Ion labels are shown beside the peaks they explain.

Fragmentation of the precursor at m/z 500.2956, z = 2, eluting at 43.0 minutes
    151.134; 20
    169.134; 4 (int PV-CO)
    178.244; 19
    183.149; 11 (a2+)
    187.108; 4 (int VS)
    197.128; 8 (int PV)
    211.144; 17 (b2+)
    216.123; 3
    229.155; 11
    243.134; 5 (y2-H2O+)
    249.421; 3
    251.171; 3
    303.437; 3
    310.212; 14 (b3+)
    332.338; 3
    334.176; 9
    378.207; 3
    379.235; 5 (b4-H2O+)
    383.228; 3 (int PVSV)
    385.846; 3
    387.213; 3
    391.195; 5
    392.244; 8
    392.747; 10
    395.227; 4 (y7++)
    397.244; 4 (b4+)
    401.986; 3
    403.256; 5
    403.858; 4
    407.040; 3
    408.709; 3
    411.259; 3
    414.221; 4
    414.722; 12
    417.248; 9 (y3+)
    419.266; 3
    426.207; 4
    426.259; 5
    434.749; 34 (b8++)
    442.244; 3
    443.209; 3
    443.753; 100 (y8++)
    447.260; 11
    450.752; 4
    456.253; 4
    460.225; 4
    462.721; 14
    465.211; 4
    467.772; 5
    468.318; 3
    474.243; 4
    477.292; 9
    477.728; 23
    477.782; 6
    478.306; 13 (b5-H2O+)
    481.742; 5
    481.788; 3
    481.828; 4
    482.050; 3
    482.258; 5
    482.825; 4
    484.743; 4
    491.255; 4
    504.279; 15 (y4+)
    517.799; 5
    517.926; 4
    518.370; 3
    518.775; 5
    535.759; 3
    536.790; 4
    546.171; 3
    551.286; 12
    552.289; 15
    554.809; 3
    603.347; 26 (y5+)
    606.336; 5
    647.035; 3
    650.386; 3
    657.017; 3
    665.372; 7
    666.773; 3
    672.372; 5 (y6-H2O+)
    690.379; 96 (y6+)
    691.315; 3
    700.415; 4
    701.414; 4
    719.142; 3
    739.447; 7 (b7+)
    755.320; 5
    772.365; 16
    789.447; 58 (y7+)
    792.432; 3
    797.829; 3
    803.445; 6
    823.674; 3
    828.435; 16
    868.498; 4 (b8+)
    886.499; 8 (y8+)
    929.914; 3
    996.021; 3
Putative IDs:
* LPVSVSREL - 0.99
Mods: none
Molecular formula: C44H78N12O14
Calculated monoisotopic mass: 998.5760 Da
Mass error: +0.6 ppm
Explained intensity: 51%
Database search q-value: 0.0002
Protein match: Protein PRR14L (PRR14L, Q5THK1)
Taxon: Homo sapiens
Neutral mass: 998.577 Da
Residues whose order the peaks leave open: none

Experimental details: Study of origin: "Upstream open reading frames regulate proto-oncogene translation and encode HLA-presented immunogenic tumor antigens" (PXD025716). The sample originates from Homo sapiens. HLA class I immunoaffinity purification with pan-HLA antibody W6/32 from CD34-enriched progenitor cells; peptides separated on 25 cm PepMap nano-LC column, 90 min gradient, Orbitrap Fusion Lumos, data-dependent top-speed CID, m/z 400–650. The sample: material: CD34-enriched hematopoietic progenitor cells from mobilized blood; clinical group: benign (no hematological malignancy); extract: HLA class I peptides (W6/32 immunoaffinity); method: nano-LC-MS/MS, Orbitrap Fusion Lumos, CID, positive. No protease was added before measurement. Fragmentation by CID.